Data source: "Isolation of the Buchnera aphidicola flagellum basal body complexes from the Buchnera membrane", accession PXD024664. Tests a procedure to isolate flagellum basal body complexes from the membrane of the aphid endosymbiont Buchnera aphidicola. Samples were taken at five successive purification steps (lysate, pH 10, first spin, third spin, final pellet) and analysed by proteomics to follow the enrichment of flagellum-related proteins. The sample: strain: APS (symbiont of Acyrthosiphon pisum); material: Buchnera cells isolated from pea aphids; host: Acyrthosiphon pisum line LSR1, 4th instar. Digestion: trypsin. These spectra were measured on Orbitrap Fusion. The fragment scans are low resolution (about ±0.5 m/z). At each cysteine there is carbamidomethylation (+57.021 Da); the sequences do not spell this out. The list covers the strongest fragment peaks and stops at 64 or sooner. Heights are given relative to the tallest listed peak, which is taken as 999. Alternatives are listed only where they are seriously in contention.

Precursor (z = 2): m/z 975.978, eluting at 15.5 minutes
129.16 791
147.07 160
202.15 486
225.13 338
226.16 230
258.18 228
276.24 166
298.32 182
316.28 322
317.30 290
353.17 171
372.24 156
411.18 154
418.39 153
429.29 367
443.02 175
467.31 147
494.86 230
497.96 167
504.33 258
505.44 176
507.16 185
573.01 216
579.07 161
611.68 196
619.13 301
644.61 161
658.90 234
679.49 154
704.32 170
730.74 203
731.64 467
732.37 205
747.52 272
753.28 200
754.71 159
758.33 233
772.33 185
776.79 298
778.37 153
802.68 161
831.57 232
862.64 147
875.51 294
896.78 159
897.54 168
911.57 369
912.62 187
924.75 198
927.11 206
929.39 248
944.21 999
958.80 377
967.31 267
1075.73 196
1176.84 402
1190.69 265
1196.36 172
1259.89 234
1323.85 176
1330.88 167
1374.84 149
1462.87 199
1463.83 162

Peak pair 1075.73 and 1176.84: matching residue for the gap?
The gap amounts to 101.11; the matching residue is threonine (T) at residue mass 101.05.

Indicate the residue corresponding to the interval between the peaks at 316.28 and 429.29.
Delta = 113.01; match: leucine or isoleucine (L/I) (residue mass 113.08).

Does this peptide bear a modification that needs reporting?
Reportable modification: yes; oxidation on M7.

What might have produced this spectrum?
NSNLQAM[Oxidation]TVNDKNSTGIK
Probability correct: 0.99

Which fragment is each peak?
y1-H2O (129.16), y1 (147.07), b2 (202.15), b3 (316.28), y3 (317.30), b4-H2O (411.18), y4 (418.39), b4 (429.29), y7 (747.52), b7-NH3 (758.33), y8 (862.64), y16^2 (875.51), precursor-H2O^2 (967.31), y10 (1075.73), y11 (1176.84), y12 (1323.85)

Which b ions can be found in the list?
b2, b3 and b4.